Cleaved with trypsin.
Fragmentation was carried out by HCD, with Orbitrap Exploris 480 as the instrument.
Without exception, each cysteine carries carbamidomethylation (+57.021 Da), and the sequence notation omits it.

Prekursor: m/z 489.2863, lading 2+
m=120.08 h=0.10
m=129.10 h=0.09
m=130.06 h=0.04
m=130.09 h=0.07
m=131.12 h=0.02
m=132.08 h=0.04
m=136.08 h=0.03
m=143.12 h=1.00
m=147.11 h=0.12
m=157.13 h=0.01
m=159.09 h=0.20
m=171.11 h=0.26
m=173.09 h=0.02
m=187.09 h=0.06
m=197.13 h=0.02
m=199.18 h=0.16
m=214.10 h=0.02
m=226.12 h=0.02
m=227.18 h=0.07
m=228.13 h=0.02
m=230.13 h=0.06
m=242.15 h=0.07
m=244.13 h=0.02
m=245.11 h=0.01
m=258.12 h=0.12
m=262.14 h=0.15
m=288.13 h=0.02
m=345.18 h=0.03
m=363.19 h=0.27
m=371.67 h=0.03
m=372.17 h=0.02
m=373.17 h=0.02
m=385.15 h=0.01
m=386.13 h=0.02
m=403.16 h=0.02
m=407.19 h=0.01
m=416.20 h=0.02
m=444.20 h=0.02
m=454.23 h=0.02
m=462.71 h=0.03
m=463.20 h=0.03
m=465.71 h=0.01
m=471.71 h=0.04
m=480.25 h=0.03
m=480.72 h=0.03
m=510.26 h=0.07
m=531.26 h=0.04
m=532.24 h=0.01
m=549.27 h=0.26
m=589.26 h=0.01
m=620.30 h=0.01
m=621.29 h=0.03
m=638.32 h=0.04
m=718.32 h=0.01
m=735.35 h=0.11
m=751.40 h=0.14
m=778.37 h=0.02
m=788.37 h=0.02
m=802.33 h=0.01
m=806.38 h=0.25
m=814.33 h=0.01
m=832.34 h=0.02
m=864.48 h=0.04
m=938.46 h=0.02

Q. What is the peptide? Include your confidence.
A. LLLQFTDK
Match probability: 99%
Alternative assignments: nothing close

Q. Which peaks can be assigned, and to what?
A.
120.08 immonium F
129.10 y1-H2O
130.09 y1-NH3
147.11 y1
199.18 a2
227.18 b2
244.13 y2-H2O
245.11 y2-NH3
262.14 y2
345.18 y3-H2O
363.19 y3
510.26 y4
620.30 y5-H2O
621.29 y5-NH3
638.32 y5
751.40 y6
864.48 y7

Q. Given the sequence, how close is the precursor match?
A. Calc. m/z 489.2869, error -1.3 ppm.